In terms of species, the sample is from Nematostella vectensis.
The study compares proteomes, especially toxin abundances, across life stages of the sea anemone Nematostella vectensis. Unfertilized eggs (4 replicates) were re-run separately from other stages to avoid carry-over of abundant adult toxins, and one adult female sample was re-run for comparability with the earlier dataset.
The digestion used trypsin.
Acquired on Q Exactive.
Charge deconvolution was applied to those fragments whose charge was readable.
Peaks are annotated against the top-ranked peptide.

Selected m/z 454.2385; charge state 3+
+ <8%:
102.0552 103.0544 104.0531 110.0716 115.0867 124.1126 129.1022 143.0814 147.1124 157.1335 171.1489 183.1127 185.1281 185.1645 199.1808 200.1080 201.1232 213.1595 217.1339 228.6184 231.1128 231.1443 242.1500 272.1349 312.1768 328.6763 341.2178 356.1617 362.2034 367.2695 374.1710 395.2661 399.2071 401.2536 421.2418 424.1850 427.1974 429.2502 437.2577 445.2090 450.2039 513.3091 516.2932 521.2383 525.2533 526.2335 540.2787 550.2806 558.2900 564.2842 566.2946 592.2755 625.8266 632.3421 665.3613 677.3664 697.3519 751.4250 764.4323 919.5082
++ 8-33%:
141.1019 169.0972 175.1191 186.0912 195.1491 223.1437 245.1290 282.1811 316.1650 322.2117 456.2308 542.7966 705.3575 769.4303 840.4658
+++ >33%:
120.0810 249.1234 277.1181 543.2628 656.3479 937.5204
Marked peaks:
- 102.0552: immonium E
- 110.0716: immonium H
- 120.0810: immonium F
- 141.1019: internal PA-CO
- 157.1335: internal AL-CO
- 169.0972: internal PA
- 175.1191: y1
- 183.1127: internal LS-H2O
- 185.1281: internal AL
- 200.1080: y3^2
- 201.1232: internal LS
- 217.1339: internal FP-CO
- 228.6184: y4^2
- 245.1290: internal FP
- 249.1234: a2
- 272.1349: y5^2
- 277.1181: b2
- 282.1811: internal PAL
- 312.1768: y2
- 316.1650: internal FPA
- 328.6763: y6^2
- 356.1617: internal EFP-H2O
- 362.2034: y10^3
- 374.1710: internal EFP
- 395.2661: internal PALL
- 399.2071: y3
- 424.1850: b3
- 429.2502: internal FPAL
- 445.2090: internal EFPA
- 456.2308: y4
- 521.2383: b4
- 525.2533: y5-H2O
- 526.2335: y5-NH3
- 542.7966: y10^2
- 543.2628: y5
- 564.2842: a5
- 592.2755: b5
- 656.3479: y6
- 677.3664: a6
- 705.3575: b6
- 751.4250: y7-H2O
- 769.4303: y7
- 840.4658: y8
- 919.5082: y9-H2O
- 937.5204: y9
Sequence: FEFPALLSGSHR
Chance of being right: 99%
Other contenders: nothing close
Error: +0.1 ppm
Bond coverage: 10 of 11
Protein's organism: Nematostella vectensis
Measured neutral mass: 1359.694 Da